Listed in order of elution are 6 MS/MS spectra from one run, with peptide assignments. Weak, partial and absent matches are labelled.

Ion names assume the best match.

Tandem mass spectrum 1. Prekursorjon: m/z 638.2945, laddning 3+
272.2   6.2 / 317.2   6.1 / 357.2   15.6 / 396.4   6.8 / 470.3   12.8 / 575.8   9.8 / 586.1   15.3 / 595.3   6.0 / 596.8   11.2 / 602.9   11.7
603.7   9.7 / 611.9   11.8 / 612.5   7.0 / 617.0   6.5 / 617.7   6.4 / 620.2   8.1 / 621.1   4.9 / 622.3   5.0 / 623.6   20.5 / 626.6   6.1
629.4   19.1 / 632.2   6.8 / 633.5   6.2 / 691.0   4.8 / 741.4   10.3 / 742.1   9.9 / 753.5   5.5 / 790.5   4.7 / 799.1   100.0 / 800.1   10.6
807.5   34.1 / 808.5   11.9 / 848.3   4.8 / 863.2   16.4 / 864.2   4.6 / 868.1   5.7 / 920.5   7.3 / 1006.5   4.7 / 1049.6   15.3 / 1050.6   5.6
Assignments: [(396.4, "y6++"), (920.5, "y7+ +E"), (1049.6, "y8+ +E"), (633.5, "y10++ +SE"), (691.0, "y11++ +D"), (741.4, "y12++ +T"), (799.1, "y13++ +D"), (863.2, "y14++ +K"), (575.8, "y14+++"), (317.2, "b2+ +[+57.0215]-MK"), (620.2, "a5+"), (1050.6, "y8+ M+1")]
Interpretation: [+57.0215]-MKDTDSEEEIREAFR
Certainty: 0.75
Close rivals: M[+57.0215]KDTDSEEEIREAFR (confidence 0.10)

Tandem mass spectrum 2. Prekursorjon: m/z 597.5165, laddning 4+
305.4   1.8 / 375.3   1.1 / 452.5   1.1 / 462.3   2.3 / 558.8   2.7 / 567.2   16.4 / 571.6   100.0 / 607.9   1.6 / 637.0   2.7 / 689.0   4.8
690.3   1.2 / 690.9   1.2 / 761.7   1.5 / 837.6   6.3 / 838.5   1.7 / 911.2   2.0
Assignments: [(462.3, "y4+")]
Interpretation: [+57.0215]-AFVHWYVGEGMEEGEFSEAR
Certainty: 0.25
Close rivals: AFVHWYVGEGM[+57.0215]EEGEFSEAR (confidence 0.05)

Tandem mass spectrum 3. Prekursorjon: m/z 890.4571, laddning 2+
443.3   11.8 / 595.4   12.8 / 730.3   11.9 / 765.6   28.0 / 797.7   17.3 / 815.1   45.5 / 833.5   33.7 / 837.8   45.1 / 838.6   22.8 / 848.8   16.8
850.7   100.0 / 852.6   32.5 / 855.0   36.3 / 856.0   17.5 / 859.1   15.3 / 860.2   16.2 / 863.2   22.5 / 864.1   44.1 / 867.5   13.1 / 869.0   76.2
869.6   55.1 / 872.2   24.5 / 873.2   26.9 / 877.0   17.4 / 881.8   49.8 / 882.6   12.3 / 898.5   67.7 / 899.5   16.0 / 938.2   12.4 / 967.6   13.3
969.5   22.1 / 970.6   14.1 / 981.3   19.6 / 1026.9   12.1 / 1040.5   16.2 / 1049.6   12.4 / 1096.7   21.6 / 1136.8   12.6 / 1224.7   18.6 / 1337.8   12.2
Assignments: [(595.4, "y5+"), (765.6, "y7+ +GL"), (852.6, "y8+ +S"), (967.6, "y9+ +D"), (1096.7, "y10+ +E"), (1224.7, "y11+ +Q"), (1337.8, "y12+ +L"), (833.5, "y16++"), (443.3, "b5+"), (881.8, "p-H2O++")]
Interpretation: [+43.0058]-AAAGELQEDSGLHVLAR
Certainty: 0.55

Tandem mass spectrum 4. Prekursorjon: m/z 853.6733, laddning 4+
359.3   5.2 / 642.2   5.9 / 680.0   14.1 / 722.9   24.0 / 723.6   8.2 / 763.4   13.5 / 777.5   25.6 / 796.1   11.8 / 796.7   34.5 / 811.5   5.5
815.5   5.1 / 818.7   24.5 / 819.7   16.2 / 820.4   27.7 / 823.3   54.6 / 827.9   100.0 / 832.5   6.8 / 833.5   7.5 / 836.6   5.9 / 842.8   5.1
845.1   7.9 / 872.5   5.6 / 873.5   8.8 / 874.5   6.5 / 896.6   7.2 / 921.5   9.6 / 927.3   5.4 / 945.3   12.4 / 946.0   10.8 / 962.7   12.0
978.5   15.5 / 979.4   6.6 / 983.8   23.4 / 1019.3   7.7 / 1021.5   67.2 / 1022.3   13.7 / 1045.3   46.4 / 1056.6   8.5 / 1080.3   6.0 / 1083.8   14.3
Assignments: [(359.3, "y3+ +IAR"), (763.4, "y6+ +C[+57.0215]ED"), (921.5, "y8+ +AS"), (978.5, "y9+ +G"), (818.7, "b8+"), (832.5, "y7-H2O+"), (833.5, "y7-NH3+"), (819.7, "b8+ M+1"), (979.4, "y9+ M+1")]
Interpretation: [+57.0215]-VLGAHILGPGAGEMVNEAALALEYGASC[+57.0215]EDIAR
Certainty: 0.30

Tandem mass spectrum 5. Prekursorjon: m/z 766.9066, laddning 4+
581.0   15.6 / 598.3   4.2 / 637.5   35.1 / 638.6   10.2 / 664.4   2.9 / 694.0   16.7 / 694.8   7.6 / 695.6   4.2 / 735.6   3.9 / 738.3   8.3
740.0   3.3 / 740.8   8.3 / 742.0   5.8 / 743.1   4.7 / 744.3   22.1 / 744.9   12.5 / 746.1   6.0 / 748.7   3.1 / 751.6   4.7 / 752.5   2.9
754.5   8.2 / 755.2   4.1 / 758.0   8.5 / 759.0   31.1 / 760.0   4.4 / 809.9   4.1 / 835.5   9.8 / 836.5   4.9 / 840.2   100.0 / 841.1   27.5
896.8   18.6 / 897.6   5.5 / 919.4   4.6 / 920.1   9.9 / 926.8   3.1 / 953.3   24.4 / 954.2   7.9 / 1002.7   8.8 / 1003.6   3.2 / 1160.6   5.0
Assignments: [(896.8, "y18++"), (953.3, "y19++ +I"), (1002.7, "y20++ +V"), (744.3, "y22+++ +PE"), (664.4, "b6+"), (835.5, "b8+ +GN"), (581.0, "b11++ +PEV"), (637.5, "b12++ +I"), (694.0, "b13++ +L"), (840.2, "y17++ or b16++"), (836.5, "b8+ M+1")]
Interpretation: [+43.0058]-HIADLAGNPEVILPVPAFNVINGGSHAGNK
Certainty: 0.30

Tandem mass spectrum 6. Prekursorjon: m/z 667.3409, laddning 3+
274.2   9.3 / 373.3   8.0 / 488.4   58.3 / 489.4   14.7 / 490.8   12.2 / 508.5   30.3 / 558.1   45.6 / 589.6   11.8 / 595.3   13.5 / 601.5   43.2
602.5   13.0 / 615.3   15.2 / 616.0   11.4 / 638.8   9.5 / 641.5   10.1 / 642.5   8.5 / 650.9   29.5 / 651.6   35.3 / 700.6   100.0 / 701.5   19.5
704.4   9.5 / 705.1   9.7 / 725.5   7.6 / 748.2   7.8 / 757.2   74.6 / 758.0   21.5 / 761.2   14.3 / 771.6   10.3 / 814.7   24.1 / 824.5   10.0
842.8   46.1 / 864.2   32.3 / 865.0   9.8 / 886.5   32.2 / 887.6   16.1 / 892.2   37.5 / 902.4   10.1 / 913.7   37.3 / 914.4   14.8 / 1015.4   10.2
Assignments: [(274.2, "y2+ +VR"), (373.3, "y3+ +V"), (488.4, "y4+ +D"), (601.5, "y5+ +L"), (771.6, "y7+ +AV"), (886.5, "y8+ +D"), (902.4, "b8+"), (1015.4, "b9+ +L"), (508.5, "b9++"), (558.1, "b10++ +V"), (615.3, "b11++ +D"), (650.9, "b12++ +A"), (757.2, "b14++ +VL"), (814.7, "b15++ +D"), (864.2, "b16++ +V"), (913.7, "b17++ +V"), (748.2, "b14-H2O++"), (700.6, "y6+ or b13++"), (489.4, "y4+ M+1"), (602.5, "y5+ M+1"), (887.6, "y8+ M+1")]
Interpretation: [+57.0215]-GHYTEGAELVDAVLDVVR
Certainty: 0.60
Close rivals: GH[+57.0215]YTEGAELVDAVLDVVR (confidence 0.15); GHYTEGAE[+57.0215]LVDAVLDVVR (confidence 0.05); GHYTE[+57.0215]GAELVDAVLDVVR (confidence 0.05)

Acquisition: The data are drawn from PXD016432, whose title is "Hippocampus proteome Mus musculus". Derived from Mus musculus. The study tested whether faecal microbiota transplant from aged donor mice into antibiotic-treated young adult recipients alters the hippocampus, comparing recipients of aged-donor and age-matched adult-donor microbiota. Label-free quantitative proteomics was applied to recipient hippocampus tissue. The digest was prepared with trypsin. Mass spectrometer Orbitrap Fusion ETD, fragmentation CID. Fragment tolerance: 0.5 m/z.